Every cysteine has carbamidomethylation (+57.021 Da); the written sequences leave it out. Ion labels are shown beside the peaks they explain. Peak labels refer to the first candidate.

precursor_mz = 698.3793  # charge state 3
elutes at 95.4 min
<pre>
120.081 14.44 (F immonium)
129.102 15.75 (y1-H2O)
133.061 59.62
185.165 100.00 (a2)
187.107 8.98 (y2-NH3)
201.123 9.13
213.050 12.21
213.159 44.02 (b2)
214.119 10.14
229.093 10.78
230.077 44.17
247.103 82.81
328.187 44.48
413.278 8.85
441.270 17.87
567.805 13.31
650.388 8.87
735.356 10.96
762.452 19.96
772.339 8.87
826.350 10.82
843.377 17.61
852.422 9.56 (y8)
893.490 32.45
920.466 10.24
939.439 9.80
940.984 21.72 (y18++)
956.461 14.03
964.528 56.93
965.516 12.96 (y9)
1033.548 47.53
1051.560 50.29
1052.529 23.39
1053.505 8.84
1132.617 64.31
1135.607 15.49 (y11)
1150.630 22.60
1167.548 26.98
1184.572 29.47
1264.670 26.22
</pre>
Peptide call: VISDLTESIGLLSGDFNKGK
ID confidence: weak
Other possibilities: n/a
Another precursor seems to contribute: VLDLIAHMASVNN [z=2] - y1 133.06, y2 247.10, b3 328.19, b4 441.27, b7 762.45, y7 772.34, y8 843.38, b8 893.49, y9 956.46, b9 964.53, b10 1051.56, b11 1150.63, y11 1184.57, b12 1264.67

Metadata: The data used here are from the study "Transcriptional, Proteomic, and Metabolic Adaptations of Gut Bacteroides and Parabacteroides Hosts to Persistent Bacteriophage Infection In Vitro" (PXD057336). Pellets and lyophilized supernatants were lysed in SDS/TEAB, reduced with DTT, alkylated with IAA and trypsin-digested on S-Trap columns. 1D nanoLC-MS/MS ran on a 75 cm C18 column with a 140 min gradient on an Orbitrap Exploris 480, top-15 DDA. The peptides come from proteins digested with trypsin. Spectra were acquired by HCD fragmentation; the instrument was Orbitrap Exploris 480.